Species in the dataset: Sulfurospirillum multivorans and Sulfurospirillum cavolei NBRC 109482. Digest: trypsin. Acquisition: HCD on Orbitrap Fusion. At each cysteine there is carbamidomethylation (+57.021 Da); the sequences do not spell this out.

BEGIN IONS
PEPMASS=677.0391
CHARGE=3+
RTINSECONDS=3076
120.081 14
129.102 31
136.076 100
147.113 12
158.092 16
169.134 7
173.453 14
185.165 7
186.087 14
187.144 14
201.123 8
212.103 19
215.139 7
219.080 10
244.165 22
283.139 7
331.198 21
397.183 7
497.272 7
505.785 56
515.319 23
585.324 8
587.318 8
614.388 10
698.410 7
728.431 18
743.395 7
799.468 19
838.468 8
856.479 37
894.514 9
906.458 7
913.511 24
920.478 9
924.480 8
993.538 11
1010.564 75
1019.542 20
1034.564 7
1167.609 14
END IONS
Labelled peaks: 147.113: y1 +K; 244.165: y2 +P; 331.198: y3 +S; 515.319: y5 +AL; 614.388: y6 +V; 728.431: y7 +N; 799.468: y8 +A; 913.511: y9 +N; 1010.564: y10 +P; 505.785: y10++; 587.318: y11++ +Y; 585.324: b5; 698.410: b6 +L; 856.479: b8 +SA; 1019.542: b9 +Y; 129.102: y1-H2O; 993.538: y10-NH3; 497.272: y10-NH3++; 838.468: b8-H2O; 158.092: int(NA-CO); 186.087: int(NA); 201.123: int(LS); 212.103: int(PN); 283.139: int(PNA); 397.183: int(PNAN); 136.076: imm(Y)
Ranking: {"VKDEILSAYPNANVALSPK": "near certain, 99%"}
Formula: C91H149N23O29
Precursor mass error: +3.1 ppm
Bond coverage: 12 of 18
Order not shown by the fragments: V1-I5, S7-A8, A15-L16